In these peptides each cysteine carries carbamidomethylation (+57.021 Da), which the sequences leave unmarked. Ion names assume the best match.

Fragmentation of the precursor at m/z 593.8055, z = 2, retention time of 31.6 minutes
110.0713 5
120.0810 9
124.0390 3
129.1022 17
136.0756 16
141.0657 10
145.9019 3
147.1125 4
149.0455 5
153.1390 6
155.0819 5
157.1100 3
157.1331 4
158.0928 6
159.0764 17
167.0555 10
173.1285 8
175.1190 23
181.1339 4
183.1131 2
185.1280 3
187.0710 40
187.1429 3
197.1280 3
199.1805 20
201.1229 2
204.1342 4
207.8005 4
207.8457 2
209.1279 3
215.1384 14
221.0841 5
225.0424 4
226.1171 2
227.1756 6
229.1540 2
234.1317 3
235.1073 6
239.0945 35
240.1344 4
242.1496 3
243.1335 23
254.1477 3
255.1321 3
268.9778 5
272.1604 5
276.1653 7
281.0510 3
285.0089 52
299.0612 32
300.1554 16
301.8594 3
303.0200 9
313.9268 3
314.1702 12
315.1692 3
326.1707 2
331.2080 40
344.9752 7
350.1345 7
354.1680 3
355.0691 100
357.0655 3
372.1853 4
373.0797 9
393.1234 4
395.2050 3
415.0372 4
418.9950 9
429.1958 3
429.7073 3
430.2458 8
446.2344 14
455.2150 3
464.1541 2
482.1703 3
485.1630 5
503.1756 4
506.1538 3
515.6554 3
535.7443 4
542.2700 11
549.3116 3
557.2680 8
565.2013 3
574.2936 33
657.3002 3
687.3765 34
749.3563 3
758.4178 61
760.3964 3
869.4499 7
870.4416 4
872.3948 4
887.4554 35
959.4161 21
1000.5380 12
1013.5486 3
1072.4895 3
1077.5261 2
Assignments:
y1-17: 158.0928
a2: 159.0764
y1: 175.1190
b2: 187.0710
a3: 272.1604
b3: 300.1554
internal-LEA: 314.1702
y3: 331.2080
b4: 429.1958
y4: 446.2344
y5-17: 557.2680
y5: 574.2936
y6: 687.3765
y7: 758.4178
y8-18: 869.4499
y8: 887.4554
y9: 1000.5380
Putative IDs: {"GELEALQDGVR": "80%", "GELEAIQDGVR": "15%"}
These differ only by I and L, which have the same mass.

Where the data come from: The protease here was trypsin. Which instrument and fragmentation? Q Exactive and HCD.